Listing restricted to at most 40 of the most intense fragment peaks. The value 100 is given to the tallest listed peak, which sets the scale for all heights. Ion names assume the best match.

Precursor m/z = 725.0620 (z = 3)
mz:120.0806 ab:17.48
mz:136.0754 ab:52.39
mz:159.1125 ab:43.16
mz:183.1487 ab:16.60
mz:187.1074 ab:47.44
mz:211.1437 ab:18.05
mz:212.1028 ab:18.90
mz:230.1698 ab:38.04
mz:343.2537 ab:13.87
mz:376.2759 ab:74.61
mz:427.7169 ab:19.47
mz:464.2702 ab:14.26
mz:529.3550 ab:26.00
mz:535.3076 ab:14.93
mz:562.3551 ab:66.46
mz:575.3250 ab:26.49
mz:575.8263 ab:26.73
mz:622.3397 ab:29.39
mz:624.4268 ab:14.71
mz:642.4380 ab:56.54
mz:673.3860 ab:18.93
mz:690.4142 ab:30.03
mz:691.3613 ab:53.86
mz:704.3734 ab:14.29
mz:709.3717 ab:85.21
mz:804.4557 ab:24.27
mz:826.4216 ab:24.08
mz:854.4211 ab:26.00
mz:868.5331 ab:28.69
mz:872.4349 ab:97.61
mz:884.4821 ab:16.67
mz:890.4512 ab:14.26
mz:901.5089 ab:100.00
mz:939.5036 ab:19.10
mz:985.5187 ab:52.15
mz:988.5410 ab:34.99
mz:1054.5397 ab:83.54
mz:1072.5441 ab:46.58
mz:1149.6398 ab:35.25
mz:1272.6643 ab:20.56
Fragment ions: y1 +K(tmt) = 376.28; y2 +W = 562.36; y3 +Q = 690.41; y4 +N = 804.46; y5 +P = 901.51; y6 +S = 988.54; b2 +(tmt)-YA = 464.27; b3 +A = 535.31; b4 +S = 622.34; b5 +S = 709.37; b6 +Y = 872.43; b7 +L = 985.52; b8 +S = 1072.54; b10 +LS = 1272.66; y3-NH3 = 673.39; y5-NH3 = 884.48; b5-H2O = 691.36; b6-H2O = 854.42; b8-H2O = 1054.54; PN internal = 212.10; immonium Y = 136.08; intact tag = 230.17
Candidate: (tmt)-YAASSYLSLSPNQWK(tmt) (confident, 99%)
Mods: a TMT 6/10/11-plex tag on the N-terminus and a TMT 6/10/11-plex tag on K15
Elemental formula: C95[13C]8H155N21[15N]2O28
Error: +1.0 ppm
Bond coverage: 13 of 14
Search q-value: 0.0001
Observed mass: 2172.164 Da

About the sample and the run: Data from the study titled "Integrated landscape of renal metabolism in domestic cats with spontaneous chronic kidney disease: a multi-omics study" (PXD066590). Derived from Felis catus. The sample: material: kidney medulla. Peptides were produced with trypsin as the protease. Run on Orbitrap Fusion Lumos.